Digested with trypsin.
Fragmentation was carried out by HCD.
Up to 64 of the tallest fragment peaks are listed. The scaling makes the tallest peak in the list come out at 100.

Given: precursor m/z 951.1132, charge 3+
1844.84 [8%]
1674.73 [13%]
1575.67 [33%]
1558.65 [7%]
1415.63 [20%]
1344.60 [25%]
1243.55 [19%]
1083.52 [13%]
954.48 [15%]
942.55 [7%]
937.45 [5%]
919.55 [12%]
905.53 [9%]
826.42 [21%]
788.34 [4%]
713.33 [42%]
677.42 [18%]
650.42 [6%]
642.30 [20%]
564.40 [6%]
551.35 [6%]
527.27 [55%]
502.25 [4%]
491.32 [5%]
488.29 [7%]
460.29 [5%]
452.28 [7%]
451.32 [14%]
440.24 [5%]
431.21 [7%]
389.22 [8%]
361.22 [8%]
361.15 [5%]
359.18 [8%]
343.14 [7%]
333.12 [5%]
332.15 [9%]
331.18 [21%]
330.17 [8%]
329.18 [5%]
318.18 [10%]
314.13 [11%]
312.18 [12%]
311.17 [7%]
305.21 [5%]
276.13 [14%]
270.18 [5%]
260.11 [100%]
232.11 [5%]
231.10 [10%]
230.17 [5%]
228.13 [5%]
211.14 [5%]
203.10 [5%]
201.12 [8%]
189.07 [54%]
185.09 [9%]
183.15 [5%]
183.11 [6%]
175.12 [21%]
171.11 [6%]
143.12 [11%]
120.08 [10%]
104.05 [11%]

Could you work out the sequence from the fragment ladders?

Precursor m/z = 951.1132, charge = 3+, neutral mass = 2850.318 Da.

y series (read from the C-terminus; start 19.018, water plus a proton):
y1 175.12: +156.10 = R
y2 312.18: +137.06 = H
y3 440.24: +128.06 = Q
y4 527.27: +87.03 = S
y5 642.30: +115.03 = D
y6 713.33: +71.03 = A
y7 826.42: +113.09 = L/I
y8 954.48: +128.06 = Q
y9 1083.52: +129.04 = E
y10 1243.55: +160.03 = C(+57.02)
y11 1344.60: +101.05 = T
y12 1415.63: +71.03 = A
y13 1575.67: +160.04 = C(+57.02)
y14 1674.73: +99.06 = V
y16 1844.84: +170.11 = a gap that could be A + V, or G + L/I
Subtract the last y ion from the whole peptide (MH+): 1006.49 = residues not identified by this step

b series (read from the N-terminus; start 1.007, a proton):
b2 189.07: +188.06 = a gap that could be G + M, or S + T
b3 260.11: +71.04 = A
b4 359.18: +99.07 = V

Given the precursor mass, the b ion at 359.18 and the y ion at 1844.84 break bonds that are 648.31 apart: residues not identified by this step

Sequence with mass gaps: {188.06}AV{648.31}{170.11}VC[Carbamidomethyl]ATC[Carbamidomethyl]EQLADSQHR. Leu and Ile weigh the same, so both are written L.

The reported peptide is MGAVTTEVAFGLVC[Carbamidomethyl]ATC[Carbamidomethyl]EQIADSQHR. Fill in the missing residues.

The gap of 188.06 is MG, calculated 188.062.
The gap of 648.31 is TTEVAF, calculated 648.312.
The gap of 170.11 is GL, calculated 170.106.
Whole peptide: calculated 2850.310 Da, measured 2850.318.

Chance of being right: 99%
Matched peaks: 260.11: b3 | 527.27: y4 | 189.07: b2 | 713.33: y6 | 1575.67: y13 | 1344.60: y11 | 175.12: y1 | 826.42: y7 | 331.18: a4 | 642.30: y5 | 1415.63: y12 | 1243.55: y10 | 954.48: y8 | 276.13: int AFG | 1674.73: y14 | 1083.52: y9 | 312.18: y2 | 314.13: int TTE-H2O | 143.12: int AV-CO | 104.05: immonium M | 120.08: immonium F | 318.18: int VAF | 231.10: int TE | 332.15: int TTE | 185.09: int TT-H2O | 1844.84: y16 | 201.12: int VT | 359.18: b4 | 389.22: int AFGL | 330.17: int TEV | 431.21: int VTTE | 1558.65: y13-NH3 | 171.11: int AV | 183.11: int VT-H2O | 232.11: a3 | 937.45: y8-NH3 | 228.13: int GAV | 333.12: int C[Carbamidomethyl]AT | 329.18: int GAVT | 440.24: y3 | 270.18: int GLV | 203.10: int TT | 788.34: y13²⁺